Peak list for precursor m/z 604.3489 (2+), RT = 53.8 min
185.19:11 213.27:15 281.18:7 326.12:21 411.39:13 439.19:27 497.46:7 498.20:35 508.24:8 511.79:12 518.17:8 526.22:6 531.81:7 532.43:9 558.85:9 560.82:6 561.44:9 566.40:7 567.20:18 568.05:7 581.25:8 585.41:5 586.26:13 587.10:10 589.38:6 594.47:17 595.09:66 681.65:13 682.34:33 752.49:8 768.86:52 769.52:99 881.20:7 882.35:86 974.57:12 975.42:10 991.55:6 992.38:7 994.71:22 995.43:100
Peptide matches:
  VLLISDPTTDK(+6.02), probability 0.99
Mods: a heavy SILAC label on K11
Monoisotopic mass: 1206.6803 Da
Mass error: +2.4 ppm
Backbone bonds with an ion: 5 of 10
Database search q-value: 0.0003
From protein: Insulin-degrading enzyme (Ide, Q9JHR7)
Residues: 75-85
Species: Mus musculus
Measured neutral mass: 1206.683 Da
Order not shown by the fragments: V1-L2, P7-K11
Peak annotations: y9 at 995.43, y7 at 769.52, y8 at 882.35, parent-H2O++ at 595.09, y9++ at 498.20, y6 at 682.34, b4 at 439.19, b3 at 326.12, y5 at 567.20, a2 at 185.19, b5-H2O at 508.24, y5 isotope at 568.05, b5 at 526.22

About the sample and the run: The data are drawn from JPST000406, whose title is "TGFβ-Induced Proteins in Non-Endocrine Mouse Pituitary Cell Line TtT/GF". This sample is of Mus musculus origin. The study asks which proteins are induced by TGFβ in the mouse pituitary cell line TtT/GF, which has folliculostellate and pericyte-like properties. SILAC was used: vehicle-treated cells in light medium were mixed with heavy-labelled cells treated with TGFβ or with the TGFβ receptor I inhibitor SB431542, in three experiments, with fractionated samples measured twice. Sample conditions: strain: TtT/GF; material: cultured cells; silac mix: vehicle (light) and SB431542 TGFβ receptor I inhibitor (heavy); fraction: fraction 3. enzyme=trypsin. Spectra from LTQ Orbitrap. Fragment masses are of low resolution, good to about 0.5 m/z.